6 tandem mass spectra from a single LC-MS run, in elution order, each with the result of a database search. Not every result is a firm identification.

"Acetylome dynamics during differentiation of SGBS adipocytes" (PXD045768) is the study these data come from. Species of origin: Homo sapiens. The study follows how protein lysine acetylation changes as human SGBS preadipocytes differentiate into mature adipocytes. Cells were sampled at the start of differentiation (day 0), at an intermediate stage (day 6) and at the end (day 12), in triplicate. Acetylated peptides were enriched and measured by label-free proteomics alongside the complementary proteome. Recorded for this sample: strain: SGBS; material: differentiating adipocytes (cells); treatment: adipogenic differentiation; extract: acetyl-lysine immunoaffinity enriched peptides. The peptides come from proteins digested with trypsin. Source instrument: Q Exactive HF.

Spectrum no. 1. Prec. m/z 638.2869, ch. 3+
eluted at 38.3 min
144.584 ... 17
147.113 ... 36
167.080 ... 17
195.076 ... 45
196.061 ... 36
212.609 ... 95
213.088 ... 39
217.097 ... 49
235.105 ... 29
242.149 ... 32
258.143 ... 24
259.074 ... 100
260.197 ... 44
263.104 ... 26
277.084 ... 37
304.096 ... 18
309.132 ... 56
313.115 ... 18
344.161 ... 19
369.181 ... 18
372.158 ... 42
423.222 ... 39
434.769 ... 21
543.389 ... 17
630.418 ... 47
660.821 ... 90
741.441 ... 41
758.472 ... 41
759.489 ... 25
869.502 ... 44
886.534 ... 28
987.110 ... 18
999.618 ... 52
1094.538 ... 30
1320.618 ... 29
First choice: FDDTNPEK[Acetyl]EKEDFEK [about even, 55%] or FDDTNPEKEK[Acetyl]EDFEK [less likely, 35%]
Too few site-determining ions to place the modification firmly.
Species: Homo sapiens
Annotated peaks for the leading candidate: {"y1": 147.113, "a2": 235.105, "y2-H2O": 258.143, "b2": 263.104, "y3": 423.222, "y10++": 660.821, "y8": 1094.538, "y10": 1320.618}

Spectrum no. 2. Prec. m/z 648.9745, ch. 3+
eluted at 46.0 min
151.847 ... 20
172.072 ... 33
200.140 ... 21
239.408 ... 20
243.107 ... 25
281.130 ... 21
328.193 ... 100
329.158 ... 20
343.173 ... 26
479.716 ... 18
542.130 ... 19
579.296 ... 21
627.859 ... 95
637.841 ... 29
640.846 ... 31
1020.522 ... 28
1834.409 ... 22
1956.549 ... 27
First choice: GNAMVEEGHFAAEDVK[Acetyl]AK [about even, 55%]
Annotated peaks: {"b2": 172.072, "y2-H2O": 200.140, "b3": 243.107, "y10++": 579.296, "y9": 1020.522}

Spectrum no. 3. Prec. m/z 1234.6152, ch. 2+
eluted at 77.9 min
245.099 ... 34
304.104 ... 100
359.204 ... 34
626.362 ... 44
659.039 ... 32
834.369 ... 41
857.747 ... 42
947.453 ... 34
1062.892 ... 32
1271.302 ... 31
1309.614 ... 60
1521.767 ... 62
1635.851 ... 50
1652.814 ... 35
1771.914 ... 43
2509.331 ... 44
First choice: SEFYK[Acetyl]HIVLSGGSTMYPGLPSR [highly likely, 85%]
Modified residues: acetylation on K5
Molecular formula: C112H170N28O33S
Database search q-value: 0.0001
Species: Homo sapiens
Annotated peaks: {"y3": 359.204, "y6": 626.362, "b6": 834.369, "b7": 947.453, "y13": 1309.614, "y15": 1521.767, "y17": 1771.914}

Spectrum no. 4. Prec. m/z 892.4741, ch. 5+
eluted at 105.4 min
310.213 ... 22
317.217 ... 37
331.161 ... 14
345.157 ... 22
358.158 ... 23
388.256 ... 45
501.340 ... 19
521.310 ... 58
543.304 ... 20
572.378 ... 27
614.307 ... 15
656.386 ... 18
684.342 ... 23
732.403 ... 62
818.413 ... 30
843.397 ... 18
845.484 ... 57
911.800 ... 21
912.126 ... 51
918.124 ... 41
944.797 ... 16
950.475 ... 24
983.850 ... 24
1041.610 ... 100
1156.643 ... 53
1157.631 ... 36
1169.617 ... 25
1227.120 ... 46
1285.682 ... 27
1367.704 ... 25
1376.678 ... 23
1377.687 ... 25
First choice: SKDIVLVAYSALGSHREEPWVDPNSPVLLEDPVLC[Carbamidomethyl]ALAK[Acetyl]K [highly likely, 85%]
Modified residues: carbamidomethylation on C35 and acetylation on K39
Molecular formula: C201H321N51O61S
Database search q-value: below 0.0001
Annotated peaks: {"PVL internal": 310.213, "y2": 317.217, "b3": 331.161, "LC[Carbamidomethyl]A internal": 345.157, "LED internal": 358.158, "y3": 388.256, "y4": 501.340, "y9++": 521.310, "b5": 543.304, "y5": 572.378, "b6": 656.386, "y6": 732.403, "b22+++": 818.413, "y7": 845.484, "y9": 1041.610, "y10": 1156.643, "b21++": 1169.617, "b22++": 1227.120, "y11": 1285.682, "b25-NH3++": 1367.704}

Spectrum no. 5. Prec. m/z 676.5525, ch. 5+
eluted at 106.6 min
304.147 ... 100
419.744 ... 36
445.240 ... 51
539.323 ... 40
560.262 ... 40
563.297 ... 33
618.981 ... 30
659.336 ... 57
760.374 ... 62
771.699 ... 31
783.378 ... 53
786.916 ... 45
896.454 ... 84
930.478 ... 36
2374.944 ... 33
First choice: VIHDNFGIVEGLMTTVHAITATQK[Acetyl]TVDGPSGK [about even, 60%]
Annotated peaks: {"y5": 445.240, "y6": 560.262, "y7": 659.336, "y8": 760.374, "b7": 783.378, "b8": 896.454, "y9": 930.478}

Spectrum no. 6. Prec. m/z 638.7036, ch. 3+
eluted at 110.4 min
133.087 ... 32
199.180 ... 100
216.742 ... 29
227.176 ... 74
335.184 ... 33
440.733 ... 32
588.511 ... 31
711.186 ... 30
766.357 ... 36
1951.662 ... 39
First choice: IILLVK[Acetyl]AGQAVDDFIEK [about even, 60%]
Annotated peaks: {"a2": 199.180, "b2": 227.176, "y6": 766.357}